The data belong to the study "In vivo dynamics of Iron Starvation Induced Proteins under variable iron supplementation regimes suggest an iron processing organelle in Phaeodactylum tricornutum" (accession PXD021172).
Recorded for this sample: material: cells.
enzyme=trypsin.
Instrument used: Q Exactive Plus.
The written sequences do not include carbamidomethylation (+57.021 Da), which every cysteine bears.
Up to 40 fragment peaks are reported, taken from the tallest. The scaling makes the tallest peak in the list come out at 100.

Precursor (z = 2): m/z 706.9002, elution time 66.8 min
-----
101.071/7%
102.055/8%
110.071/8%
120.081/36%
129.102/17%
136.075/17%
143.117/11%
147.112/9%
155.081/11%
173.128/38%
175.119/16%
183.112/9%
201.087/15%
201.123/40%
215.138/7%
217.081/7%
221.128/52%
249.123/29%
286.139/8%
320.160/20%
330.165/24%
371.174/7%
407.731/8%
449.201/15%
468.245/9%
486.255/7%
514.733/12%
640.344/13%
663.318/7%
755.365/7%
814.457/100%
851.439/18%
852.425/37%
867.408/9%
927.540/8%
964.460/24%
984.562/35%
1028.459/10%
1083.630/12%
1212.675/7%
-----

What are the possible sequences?
  SLEVGIPCIVLGR | 0.99

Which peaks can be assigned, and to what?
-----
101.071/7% n/a
102.055/8% imm E
110.071/8% n/a
120.081/36% n/a
129.102/17% n/a
136.075/17% n/a
143.117/11% n/a
147.112/9% n/a
155.081/11% n/a
173.128/38% a2
175.119/16% y1
183.112/9% b2-H2O
201.087/15% n/a
201.123/40% b2
215.138/7% n/a
217.081/7% n/a
221.128/52% n/a
249.123/29% n/a
286.139/8% int EVG
320.160/20% n/a
330.165/24% b3
371.174/7% int IPC
407.731/8% y7^2
449.201/15% n/a
468.245/9% b5-H2O
486.255/7% b5
514.733/12% n/a
640.344/13% int PCIVLG
663.318/7% n/a
755.365/7% n/a
814.457/100% y7
851.439/18% n/a
852.425/37% n/a
867.408/9% n/a
927.540/8% y8
964.460/24% n/a
984.562/35% y9
1028.459/10% n/a
1083.630/12% y10
1212.675/7% y11
-----

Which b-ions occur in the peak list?
b2, b3 and b5.